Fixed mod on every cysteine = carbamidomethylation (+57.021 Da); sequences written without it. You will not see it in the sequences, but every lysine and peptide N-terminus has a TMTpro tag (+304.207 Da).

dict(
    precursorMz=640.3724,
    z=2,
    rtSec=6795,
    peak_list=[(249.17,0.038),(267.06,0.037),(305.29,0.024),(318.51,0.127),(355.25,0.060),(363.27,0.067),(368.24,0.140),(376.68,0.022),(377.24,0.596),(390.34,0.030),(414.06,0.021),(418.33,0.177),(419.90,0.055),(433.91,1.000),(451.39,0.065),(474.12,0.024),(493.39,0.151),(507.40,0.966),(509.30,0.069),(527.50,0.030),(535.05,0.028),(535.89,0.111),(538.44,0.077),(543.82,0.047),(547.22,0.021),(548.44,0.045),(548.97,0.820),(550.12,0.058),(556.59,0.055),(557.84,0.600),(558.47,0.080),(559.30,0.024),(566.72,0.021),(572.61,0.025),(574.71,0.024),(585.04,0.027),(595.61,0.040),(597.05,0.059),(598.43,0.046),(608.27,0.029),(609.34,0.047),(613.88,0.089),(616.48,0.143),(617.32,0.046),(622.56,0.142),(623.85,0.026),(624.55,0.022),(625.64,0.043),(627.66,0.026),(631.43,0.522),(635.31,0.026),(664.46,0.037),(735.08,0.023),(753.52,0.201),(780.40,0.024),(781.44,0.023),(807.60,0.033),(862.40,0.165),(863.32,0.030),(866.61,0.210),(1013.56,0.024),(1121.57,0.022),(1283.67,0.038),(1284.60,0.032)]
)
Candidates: {"IPTHLFTF": "very strong, 99%"}
Monoisotopic mass: 1278.7297 Da
Precursor error: +0.4 ppm
Cleavages seen: 6 of 7
Precursor neutral mass: 1278.730 Da
Peptide ends: one end was not made by the enzyme
Fragment ions: y2 (267.06), y5 (664.46), y7 (862.40), b1 (418.33), b3 (616.48), b4 (753.52), b4²⁺ (377.24), b5 (866.61), b5²⁺ (433.91), b6 (1013.56), b6²⁺ (507.40), b7²⁺ (557.84), y2-H2O (249.17), y4-H2O (509.30), b3-H2O (598.43), b4-H2O²⁺ (368.24), b7-H2O²⁺ (548.97), a1 (390.34), parent-H2O²⁺ (631.43), b3 isotope (617.32), y7 isotope (863.32)

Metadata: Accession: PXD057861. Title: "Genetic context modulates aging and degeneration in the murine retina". The analysed material came from Mus musculus. Sample conditions: material: retina; mixed conditions: nine mouse strains at 4, 12 and 18 months, both sexes, plus pooled carrier channel. Peptides were produced with trypsin as the protease. The measurements used Orbitrap Eclipse as the mass spectrometer and CID for fragmentation. Fragment m/z values are accurate only to about 0.5.